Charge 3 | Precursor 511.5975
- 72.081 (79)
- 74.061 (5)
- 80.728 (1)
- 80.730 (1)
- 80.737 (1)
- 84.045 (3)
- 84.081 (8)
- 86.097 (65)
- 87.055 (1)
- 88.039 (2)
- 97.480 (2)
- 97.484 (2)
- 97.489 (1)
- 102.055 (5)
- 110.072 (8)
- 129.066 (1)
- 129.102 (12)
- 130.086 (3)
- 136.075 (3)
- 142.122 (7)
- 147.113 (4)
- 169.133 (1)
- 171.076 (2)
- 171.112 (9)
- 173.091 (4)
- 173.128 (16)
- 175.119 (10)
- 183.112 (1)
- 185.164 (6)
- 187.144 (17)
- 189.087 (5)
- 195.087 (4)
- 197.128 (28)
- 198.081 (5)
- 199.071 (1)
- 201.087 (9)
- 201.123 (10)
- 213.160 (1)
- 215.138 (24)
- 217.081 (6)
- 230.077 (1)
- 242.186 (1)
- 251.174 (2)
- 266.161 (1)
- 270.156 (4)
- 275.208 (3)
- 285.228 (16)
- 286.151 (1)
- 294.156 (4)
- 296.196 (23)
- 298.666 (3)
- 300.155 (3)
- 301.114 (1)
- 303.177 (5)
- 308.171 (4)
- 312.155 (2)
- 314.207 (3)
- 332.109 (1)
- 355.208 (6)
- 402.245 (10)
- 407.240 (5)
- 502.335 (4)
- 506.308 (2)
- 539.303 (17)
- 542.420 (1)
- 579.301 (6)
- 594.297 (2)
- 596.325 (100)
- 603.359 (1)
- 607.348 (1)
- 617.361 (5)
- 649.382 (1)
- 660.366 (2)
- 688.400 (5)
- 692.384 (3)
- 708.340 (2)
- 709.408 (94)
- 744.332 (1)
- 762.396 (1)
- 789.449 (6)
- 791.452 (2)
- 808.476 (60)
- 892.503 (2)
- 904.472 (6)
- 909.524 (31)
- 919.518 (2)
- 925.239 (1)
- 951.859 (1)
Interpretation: VAEISEDTADNLKK (0.99)
Modifications: none
Molecular formula: C64H109N17O26
Monoisotopic mass: 1531.7730 Da
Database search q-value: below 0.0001
From protein: ADF-H domain-containing protein (A0A5K4FAN3)
Organism: Schistosoma mansoni
Measured neutral mass: 1531.771 Da
Fragment assignments: 147.113 y1, 74.061 y1++, 275.208 y2, 502.335 y4, 617.361 y5, 688.400 y6, 789.449 y7, 904.472 y8, 171.112 b2, 300.155 b3, 129.102 y1-H2O, 130.086 y1-NH3, 301.114 ADN internal, 332.109 SED internal, 72.081 V immonium, 84.045 E-H2O immonium, 84.081 K-NH3 immonium, 86.097 L/I immonium, 87.055 N immonium, 88.039 D immonium, 102.055 E immonium
Probable co-eluting peptide: ITVLGHVQR/2 at m/z 511.81, with 175.119 y1, 215.138 b2, 303.177 y2, 314.207 b3, 402.245 y3, 539.303 y4, 596.325 y5, 709.408 y6, 808.476 y7, 909.524 y8

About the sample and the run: Sampled organism(s): Schistosoma mansoni. Sample conditions: material: esophageal fragment of adult worm; time: adult, 45 days after mouse infection. Protease used: trypsin. Tandem mass spectra were obtained on Q Exactive HF.